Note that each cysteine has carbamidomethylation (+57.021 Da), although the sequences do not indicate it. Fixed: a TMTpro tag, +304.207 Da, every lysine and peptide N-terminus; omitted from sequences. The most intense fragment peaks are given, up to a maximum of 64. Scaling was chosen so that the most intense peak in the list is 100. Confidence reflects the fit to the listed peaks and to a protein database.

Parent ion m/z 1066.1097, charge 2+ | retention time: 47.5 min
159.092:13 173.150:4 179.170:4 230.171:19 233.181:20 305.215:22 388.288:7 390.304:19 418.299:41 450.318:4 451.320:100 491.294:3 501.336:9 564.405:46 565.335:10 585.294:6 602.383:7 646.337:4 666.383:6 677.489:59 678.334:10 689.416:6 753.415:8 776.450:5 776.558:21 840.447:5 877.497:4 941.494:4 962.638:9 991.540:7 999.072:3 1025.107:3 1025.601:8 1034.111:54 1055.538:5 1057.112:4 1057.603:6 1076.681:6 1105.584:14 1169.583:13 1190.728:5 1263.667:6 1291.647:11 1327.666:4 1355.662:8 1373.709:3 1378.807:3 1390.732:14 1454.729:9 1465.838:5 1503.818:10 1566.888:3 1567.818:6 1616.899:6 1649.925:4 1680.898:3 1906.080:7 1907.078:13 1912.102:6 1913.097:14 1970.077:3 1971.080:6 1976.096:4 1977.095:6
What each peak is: 159.09 (Imm-W), 305.22 (cleaved tag), 390.30 (a1), 418.30 (b1), 451.32 (y1), 501.34 (b2-CH4SO), 564.41 (y2), 565.34 (b2), 602.38 (b3-CH4SO), 666.38 (b3), 677.49 (y3), 689.42 (b4-CH4SO), 753.42 (b4), 776.45 (b5-CH4SO), 776.56 (y4), 840.45 (b5), 877.50 (b6-CH4SO), 941.49 (b6), 962.64 (y5), 991.54 (b7-CH4SO), 1034.11 (prec-CH4SO++), 1055.54 (b7), 1057.11 (prec-H2O++), 1057.60 (prec-NH3++), 1076.68 (y6), 1105.58 (b8-CH4SO), 1169.58 (b8), 1190.73 (y7), 1327.67 (a9), 1355.66 (b9), 1378.81 (y9), 1390.73 (b10-CH4SO), 1454.73 (b10), 1465.84 (y10), 1503.82 (b11-CH4SO), 1566.89 (y11), 1567.82 (b11), 1616.90 (b12-CH4SO), 1649.93 (y12-CH4SO), 1680.90 (b12)
Top hit: LM[Oxidation]TSSTNNWVLIK
ID confidence: 0.99
Modifications: oxidation on M2; Theoretical neutral mass: 2130.2004 Da; Protein: AP-3 complex subunit delta-1 (AP3D1, O14617); Protein positions: 228-240; Protein's organism: Homo sapiens; Order taken from the database: none

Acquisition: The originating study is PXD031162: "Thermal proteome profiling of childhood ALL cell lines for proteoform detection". Source organism: Homo sapiens. The sample: material: cells; health: childhood B cell precursor acute lymphoblastic leukemia; extract: soluble protein after heat treatment; fraction: 56. The protein sample was treated with trypsin for digestion. Spectra were recorded on Q Exactive HF using HCD fragmentation.